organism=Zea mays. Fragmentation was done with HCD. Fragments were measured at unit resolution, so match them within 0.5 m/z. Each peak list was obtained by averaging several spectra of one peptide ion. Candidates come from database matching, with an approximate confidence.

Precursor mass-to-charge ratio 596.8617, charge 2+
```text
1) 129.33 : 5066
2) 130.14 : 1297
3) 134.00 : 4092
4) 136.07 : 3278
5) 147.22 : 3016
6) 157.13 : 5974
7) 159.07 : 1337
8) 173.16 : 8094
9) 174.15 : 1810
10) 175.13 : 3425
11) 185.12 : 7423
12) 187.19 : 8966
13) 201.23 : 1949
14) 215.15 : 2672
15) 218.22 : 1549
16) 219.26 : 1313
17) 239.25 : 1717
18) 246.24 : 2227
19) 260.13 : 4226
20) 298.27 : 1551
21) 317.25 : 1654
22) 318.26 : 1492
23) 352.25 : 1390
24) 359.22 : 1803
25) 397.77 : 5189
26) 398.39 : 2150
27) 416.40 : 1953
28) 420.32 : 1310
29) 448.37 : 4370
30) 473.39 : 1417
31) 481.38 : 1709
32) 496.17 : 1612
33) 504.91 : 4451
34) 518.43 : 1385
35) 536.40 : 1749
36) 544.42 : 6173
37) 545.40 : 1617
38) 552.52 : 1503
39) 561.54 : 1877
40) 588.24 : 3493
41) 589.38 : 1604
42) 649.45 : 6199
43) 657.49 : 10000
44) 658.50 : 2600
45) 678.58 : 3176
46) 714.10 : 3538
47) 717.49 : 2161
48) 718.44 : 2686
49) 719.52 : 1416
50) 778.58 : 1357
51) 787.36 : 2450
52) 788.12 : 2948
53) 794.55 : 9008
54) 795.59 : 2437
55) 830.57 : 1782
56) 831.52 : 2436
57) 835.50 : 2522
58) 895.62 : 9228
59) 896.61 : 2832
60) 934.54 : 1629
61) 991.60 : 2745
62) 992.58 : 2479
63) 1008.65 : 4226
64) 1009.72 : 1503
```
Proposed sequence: ALLTHLQQLR (very high)
PTMs: none; Elemental formula: C53H93N17O14; Calculated monoisotopic mass: 1191.7088 Da; Intensity explained: 50%
Peak identities: y5+ = 657.49, y7+ = 895.62, y6+ = 794.55, b2+ = 185.12, b6+ = 649.45, y4+ = 544.42, a2+ or y1-H2O+ = 157.13, y6++ = 397.77, y8++ = 504.91, y7++ = 448.37, y8+ = 1008.65, parent-H2O++ = 588.24, y1+ = 175.13, y7+ isotope = 896.61, y8-NH3+ = 991.60, y5+ isotope = 658.50, y6+ isotope = 795.59, y3+ = 416.40, y9++ = 561.54, b5+ = 536.40, y4+ isotope = 545.40, b3+ = 298.27, y8+ isotope = 1009.72, b5-H2O+ = 518.43